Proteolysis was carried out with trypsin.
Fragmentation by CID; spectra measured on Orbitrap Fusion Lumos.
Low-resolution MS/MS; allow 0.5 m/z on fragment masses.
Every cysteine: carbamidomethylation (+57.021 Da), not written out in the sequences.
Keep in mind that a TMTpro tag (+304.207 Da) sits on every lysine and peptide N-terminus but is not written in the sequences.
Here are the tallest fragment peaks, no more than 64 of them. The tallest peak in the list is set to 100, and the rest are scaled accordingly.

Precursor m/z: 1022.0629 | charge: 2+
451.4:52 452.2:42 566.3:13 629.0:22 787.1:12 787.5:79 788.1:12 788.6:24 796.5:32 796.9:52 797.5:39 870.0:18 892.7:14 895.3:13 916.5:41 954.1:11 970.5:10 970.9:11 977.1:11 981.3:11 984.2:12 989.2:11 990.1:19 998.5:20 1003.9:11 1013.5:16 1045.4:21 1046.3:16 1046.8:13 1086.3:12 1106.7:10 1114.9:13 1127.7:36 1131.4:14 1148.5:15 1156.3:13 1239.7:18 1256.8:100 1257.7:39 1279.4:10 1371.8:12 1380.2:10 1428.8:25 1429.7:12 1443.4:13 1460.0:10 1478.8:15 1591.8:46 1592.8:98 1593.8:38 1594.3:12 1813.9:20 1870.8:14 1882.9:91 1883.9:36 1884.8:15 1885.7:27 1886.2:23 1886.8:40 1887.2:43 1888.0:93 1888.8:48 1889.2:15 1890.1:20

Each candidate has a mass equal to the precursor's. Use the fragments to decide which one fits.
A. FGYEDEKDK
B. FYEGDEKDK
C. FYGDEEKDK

C
The counts of b and y ions that match are 12 for A, 12 for B and 16 for C.

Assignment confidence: almost certain
Peak annotations:
- 451.4: y1
- 566.3: y2
- 629.0: y5 2+
- 787.5: b4 or y8-H2O 2+
- 796.5: y8 2+
- 916.5: b5
- 998.5: y3
- 1045.4: b6
- 1046.3: b6 isotope
- 1127.7: y4
- 1239.7: y5-NH3
- 1256.8: y5
- 1257.7: y5 isotope
- 1371.8: y6
- 1428.8: y7
- 1429.7: y7 isotope
- 1591.8: y8
- 1592.8: b8
- 1593.8: b8 isotope